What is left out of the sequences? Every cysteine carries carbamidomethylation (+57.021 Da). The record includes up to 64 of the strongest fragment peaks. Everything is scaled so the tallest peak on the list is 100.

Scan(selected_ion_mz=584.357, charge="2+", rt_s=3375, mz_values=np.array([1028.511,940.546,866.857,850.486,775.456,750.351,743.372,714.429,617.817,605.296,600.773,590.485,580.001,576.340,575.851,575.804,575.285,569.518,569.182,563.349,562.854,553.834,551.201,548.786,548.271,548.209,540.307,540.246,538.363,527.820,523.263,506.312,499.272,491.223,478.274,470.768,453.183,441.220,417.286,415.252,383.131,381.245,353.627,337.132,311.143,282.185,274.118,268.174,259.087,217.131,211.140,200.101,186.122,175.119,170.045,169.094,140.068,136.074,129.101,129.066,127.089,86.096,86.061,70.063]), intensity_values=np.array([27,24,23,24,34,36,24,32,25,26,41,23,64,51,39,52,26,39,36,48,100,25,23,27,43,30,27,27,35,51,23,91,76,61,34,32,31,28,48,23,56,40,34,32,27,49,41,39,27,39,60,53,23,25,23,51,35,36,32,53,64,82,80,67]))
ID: unidentified
Observed mass: 1166.699 Da

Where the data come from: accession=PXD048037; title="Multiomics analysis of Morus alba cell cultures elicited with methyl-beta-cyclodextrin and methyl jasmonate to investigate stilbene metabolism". Sample: Morus alba. The sample: material: suspension culture cells; extract: total protein, phenol extraction, tryptic digest. The protease here was trypsin. Spectra were acquired by CID fragmentation; the instrument was 6550 iFunnel Q-TOF LC/MS.